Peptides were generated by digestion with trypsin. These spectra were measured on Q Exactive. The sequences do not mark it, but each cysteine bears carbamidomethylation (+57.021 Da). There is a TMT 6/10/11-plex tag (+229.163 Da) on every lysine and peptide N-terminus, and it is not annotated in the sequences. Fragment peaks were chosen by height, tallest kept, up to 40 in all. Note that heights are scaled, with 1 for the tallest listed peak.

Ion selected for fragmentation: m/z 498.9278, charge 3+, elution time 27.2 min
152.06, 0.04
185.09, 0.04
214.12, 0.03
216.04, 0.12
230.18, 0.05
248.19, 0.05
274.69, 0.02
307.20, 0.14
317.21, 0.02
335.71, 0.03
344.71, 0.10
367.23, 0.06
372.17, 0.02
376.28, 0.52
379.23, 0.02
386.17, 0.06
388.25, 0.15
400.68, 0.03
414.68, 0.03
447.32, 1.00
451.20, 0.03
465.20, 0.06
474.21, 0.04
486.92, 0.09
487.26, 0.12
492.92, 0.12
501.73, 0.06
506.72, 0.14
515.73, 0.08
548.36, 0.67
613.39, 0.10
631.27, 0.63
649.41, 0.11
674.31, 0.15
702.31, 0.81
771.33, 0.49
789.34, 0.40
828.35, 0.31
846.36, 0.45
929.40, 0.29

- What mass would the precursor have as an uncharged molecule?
  Neutral mass: 1493.762 Da; formula: (m/z − 1.00728) × 3.

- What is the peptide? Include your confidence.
  * SAY[+79.9663]ASGTTAK (99%)

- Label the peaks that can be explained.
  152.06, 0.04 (?)
185.09, 0.04 (?)
214.12, 0.03 (?)
216.04, 0.12 (imm(Y(ph)))
230.18, 0.05 (?)
248.19, 0.05 (?)
274.69, 0.02 (y3²⁺)
307.20, 0.14 (?)
317.21, 0.02 (b1)
335.71, 0.03 (?)
344.71, 0.10 (y5-H2O²⁺)
367.23, 0.06 (?)
372.17, 0.02 (?)
376.28, 0.52 (y1)
379.23, 0.02 (?)
386.17, 0.06 (?)
388.25, 0.15 (b2)
400.68, 0.03 (?)
414.68, 0.03 (?)
447.32, 1.00 (y2)
451.20, 0.03 (?)
465.20, 0.06 (?)
474.21, 0.04 (?)
486.92, 0.09 (?)
487.26, 0.12 (?)
492.92, 0.12 (precursor-H2O³⁺)
501.73, 0.06 (?)
506.72, 0.14 (?)
515.73, 0.08 (?)
548.36, 0.67 (y3)
613.39, 0.10 (?)
631.27, 0.63 (b3)
649.41, 0.11 (y4)
674.31, 0.15 (a4)
702.31, 0.81 (b4)
771.33, 0.49 (b5-H2O)
789.34, 0.40 (b5)
828.35, 0.31 (b6-H2O)
846.36, 0.45 (b6)
929.40, 0.29 (b7-H2O)

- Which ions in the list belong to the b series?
  b1, b2, b3, b4, b5 and b6.

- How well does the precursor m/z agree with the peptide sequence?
  Calc. m/z 498.9250, error +5.5 ppm.